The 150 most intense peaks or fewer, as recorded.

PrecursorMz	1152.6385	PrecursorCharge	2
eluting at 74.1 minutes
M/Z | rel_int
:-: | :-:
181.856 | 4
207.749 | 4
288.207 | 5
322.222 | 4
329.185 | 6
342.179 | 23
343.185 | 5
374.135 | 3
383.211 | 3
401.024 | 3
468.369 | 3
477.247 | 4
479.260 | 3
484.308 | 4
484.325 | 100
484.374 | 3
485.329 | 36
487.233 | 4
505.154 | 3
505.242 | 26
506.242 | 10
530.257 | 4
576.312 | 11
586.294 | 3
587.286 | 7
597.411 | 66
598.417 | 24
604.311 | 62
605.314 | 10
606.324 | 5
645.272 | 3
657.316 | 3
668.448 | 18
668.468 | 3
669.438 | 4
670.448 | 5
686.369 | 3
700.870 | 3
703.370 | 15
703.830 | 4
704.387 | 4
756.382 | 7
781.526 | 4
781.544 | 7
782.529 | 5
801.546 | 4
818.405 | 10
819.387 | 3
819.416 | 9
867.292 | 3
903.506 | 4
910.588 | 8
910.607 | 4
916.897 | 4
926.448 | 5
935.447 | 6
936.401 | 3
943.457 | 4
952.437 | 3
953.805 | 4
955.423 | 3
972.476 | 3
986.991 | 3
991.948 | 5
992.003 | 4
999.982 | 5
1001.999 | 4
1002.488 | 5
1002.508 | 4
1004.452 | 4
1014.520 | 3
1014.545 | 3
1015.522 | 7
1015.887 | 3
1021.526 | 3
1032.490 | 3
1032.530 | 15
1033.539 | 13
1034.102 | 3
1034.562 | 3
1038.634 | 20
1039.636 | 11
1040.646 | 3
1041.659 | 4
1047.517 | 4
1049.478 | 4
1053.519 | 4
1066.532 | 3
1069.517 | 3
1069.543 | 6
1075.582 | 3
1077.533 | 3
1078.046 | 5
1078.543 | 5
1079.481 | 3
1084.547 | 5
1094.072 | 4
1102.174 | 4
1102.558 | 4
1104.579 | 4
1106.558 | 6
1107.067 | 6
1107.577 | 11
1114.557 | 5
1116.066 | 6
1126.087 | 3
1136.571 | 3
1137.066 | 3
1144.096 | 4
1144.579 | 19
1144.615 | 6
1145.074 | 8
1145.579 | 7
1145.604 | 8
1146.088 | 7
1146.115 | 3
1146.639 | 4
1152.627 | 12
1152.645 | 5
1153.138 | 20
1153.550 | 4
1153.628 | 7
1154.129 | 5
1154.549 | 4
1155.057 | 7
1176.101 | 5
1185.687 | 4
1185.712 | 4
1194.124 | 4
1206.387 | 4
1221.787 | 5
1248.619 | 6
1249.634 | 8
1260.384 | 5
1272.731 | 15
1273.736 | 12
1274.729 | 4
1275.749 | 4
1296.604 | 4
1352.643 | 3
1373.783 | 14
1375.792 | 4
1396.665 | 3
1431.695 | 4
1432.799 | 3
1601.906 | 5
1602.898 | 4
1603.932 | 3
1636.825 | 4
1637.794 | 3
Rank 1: [Carbamidomethyl]-VGQYVVDLTSFEQLALPVLR [70%]
Peak assignments:
288.207,y_2
342.179,b_3
343.185,b_3 isotope
477.247,a_4
484.325,y_4
485.329,y_4 isotope
487.233,b_4-H2O
505.242,b_4
506.242,b_4 isotope
576.312,a_5
586.294,b_5-H2O
587.286,b_5-NH3
597.411,y_5
598.417,y_5 isotope
604.311,b_5
605.314,b_5 isotope
668.448,y_6
703.370,b_6
781.526,y_7
818.405,b_7
819.416,b_7 isotope
1014.520,b_9-H2O
1015.522,b_9-NH3
1032.530,b_9
1033.539,b_9 isotope
1038.634,y_9
1039.636,y_9 isotope
1040.646,y_9 2nd isotope
1102.558,b_10-NH3
1185.687,y_10
1248.619,b_11-H2O
1272.731,y_11
1273.736,y_11 isotope
1373.783,y_12
1601.906,y_14
1602.898,y_14 isotope
1636.825,b_14

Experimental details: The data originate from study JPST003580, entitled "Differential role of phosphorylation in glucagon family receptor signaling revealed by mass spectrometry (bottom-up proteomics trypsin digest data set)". Source species: Homo sapiens. Recorded for this sample: strain: FreeStyle 293-F; material: cells; treatment: glucagon (1-29); dose: 1 µM; time: 10 min. Peptides were produced with trypsin as the protease.